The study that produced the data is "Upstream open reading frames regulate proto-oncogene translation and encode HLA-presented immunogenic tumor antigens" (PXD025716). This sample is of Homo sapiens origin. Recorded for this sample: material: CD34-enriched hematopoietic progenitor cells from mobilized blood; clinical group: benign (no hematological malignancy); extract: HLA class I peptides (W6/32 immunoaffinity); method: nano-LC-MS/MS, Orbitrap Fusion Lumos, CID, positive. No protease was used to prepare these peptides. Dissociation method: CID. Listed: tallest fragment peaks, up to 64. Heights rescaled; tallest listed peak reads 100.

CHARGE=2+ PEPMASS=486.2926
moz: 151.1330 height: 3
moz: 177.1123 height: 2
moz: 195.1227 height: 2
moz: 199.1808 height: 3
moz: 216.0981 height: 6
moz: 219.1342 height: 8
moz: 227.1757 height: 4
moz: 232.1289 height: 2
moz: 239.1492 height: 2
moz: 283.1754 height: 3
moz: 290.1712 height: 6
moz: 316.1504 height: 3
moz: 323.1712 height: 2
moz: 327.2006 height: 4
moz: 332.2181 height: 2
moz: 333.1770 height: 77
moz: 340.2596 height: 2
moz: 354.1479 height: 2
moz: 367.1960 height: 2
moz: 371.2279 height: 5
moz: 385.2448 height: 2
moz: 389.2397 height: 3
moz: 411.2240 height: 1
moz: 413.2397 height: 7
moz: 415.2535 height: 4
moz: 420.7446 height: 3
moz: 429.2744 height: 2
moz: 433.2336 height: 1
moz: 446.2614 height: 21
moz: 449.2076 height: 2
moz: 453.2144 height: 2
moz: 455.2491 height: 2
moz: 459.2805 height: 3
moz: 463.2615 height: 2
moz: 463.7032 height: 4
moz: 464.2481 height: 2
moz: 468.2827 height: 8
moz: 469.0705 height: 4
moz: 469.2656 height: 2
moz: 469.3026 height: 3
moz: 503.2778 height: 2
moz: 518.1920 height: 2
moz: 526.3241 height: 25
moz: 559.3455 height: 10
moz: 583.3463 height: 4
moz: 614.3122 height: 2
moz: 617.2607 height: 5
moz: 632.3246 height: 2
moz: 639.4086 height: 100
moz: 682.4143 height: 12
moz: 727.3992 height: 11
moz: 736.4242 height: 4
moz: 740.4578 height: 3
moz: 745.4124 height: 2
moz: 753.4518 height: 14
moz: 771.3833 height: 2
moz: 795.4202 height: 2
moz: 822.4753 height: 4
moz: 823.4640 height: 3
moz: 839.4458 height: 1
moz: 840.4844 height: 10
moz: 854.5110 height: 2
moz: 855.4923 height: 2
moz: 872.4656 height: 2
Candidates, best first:
- AEVLILNSI [90%]
Mods: none | Monoisotopic mass: 970.5699 Da | Intensity explained: 65% | Neutral mass: 970.571 Da
Peaks accounted for: y2 at 219.1342; y3-NH3 at 316.1504; y3 at 333.1770; a4 at 385.2448; b4 at 413.2397; y4 at 446.2614; b5 at 526.3241; y5 at 559.3455; b6 at 639.4086; b7-NH3 at 736.4242; b7 at 753.4518; b8-H2O at 822.4753; b8-NH3 at 823.4640; b8 at 840.4844
Probable second peptide in the scan: LLIENVASL, charge 2, m/z 486.29; its peaks: b2 at 227.1757; y3 at 290.1712; b3 at 340.2596; y4 at 389.2397; b4 at 469.3026; b5 at 583.3463; y6 at 632.3246; b6 at 682.4143; y7 at 745.4124